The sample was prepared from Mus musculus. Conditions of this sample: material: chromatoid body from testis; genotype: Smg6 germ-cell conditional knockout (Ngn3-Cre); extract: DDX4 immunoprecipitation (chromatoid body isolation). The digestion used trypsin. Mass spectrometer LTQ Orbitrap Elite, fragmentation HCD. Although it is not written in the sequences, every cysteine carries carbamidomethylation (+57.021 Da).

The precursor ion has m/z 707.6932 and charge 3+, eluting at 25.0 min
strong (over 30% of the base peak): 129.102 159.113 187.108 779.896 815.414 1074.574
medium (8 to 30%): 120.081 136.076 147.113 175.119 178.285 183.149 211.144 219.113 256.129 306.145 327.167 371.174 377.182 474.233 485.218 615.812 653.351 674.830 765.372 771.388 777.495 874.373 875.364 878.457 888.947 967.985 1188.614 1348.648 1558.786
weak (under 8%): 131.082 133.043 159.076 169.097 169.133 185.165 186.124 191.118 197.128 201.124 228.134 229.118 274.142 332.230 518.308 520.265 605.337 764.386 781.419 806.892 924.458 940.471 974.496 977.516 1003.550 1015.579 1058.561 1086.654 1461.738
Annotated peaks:
- 147.113: y1
- 332.230: y3
- 518.308: y4
- 605.337: y5
- 765.372: y6
- 878.457: y7
- 977.516: y8
- 1074.574: y9
- 1188.614: y10
- 1348.648: y11
- 674.830: y11^2
- 1461.738: y12
- 1558.786: y13
- 779.896: y13^2
- 815.414: y14^2
- 888.947: y15^2
- 924.458: y16^2
- 967.985: y17^2
- 187.108: b2
- 274.142: b3
- 129.102: y1-18
- 771.388: y13-17^2
- 806.892: y14-17^2
- 169.097: b2-18
- 256.129: b3-18
- 327.167: b4-18
- 474.233: b5-18
- 159.113: a2
- 131.082: internal-SA-28
- 159.076: internal-SA
- 169.133: internal-PV-28
- 183.149: internal-PI-28
- 186.124: internal-GK
- 191.118: internal-AF-28
- 197.128: internal-PV
- 211.144: internal-PI
- 219.113: internal-AF
- 306.145: internal-SAF
- 371.174: internal-PIC
- 377.182: internal-SAFA
- 485.218: internal-PICN
- 120.081: immonium F
- 133.043: immonium C(cam)
Top candidate: SVSAFAPICNPVLCSWGKK, probability 0.99
Modifications: only the fixed ones | Molecular formula: C95H149N25O26S2 | Explained intensity: 81% | Cleavages seen: 16 of 18 | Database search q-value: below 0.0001 | From protein: S-formylglutathione hydrolase (Esd, Q9R0P3) | Protein positions: 168-186 | Measured neutral mass: 2120.058 Da